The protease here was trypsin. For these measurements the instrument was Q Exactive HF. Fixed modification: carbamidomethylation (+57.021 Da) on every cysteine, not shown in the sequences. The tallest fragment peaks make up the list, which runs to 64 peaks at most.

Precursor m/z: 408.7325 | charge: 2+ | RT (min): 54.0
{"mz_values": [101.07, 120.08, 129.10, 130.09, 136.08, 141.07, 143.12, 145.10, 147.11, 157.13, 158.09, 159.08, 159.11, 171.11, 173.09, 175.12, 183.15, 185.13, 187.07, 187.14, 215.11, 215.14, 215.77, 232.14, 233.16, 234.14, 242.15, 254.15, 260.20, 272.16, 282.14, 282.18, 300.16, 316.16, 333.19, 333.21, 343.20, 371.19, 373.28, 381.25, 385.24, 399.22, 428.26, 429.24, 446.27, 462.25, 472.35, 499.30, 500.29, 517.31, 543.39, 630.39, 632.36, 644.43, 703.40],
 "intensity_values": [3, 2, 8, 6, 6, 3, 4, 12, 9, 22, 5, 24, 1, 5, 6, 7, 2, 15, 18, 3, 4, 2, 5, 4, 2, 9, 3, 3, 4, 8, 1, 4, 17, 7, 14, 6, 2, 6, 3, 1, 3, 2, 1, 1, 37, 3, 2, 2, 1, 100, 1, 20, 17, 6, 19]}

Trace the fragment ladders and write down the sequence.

The precursor has m/z 408.7325 and charge 2+, which gives a neutral mass of 815.450 Da.

y ladder, read from the C-terminal end, beginning with water plus a proton (19.018):
y1 175.12: +156.10 = R
y2 232.14: +57.02 = G
y3 333.19: +101.05 = T
y4 446.27: +113.08 = L/I
y5 517.31: +71.04 = A
y6 630.39: +113.08 = L/I
Intact peptide (MH+) less the final y ion: 186.07 = perhaps W, or A + D, or E + G (order unknown)

b-ion series, N-terminus onward, starting at 1.007 (a proton):
b? 187.07: +186.06 = perhaps W, or A + D, or E + G (order unknown)
b? 300.16: +113.09 = L/I
b? 371.19: +71.03 = A

So far the sequence reads <186.06>LALTGR, with masses in place of the unread parts. Any L could be I.

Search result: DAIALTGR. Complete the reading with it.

- DA: calculated 186.064, observed 186.06
Calculated mass 815.450 Da; observed 815.450 Da.

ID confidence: 99%
Fragment ions: 175.12 (y(1) +R); 232.14 (y(2) +G); 333.19 (y(3) +T); 446.27 (y(4) +L); 517.31 (y(5) +A); 630.39 (y(6) +I); 187.07 (b(2) +DA); 300.16 (b(3) +I); 371.19 (b(4) +A); 158.09 (y(1)-NH3); 215.11 (y(2)-NH3); 316.16 (y(3)-NH3); 428.26 (y(4)-H2O); 429.24 (y(4)-NH3); 499.30 (y(5)-H2O); 500.29 (y(5)-NH3); 282.14 (b(3)-H2O); 159.08 (a(2)); 272.16 (a(3)); 343.20 (a(4)); 157.13 (internal AI-CO); 185.13 (internal AI); 187.14 (internal LT-CO); 215.14 (internal LT)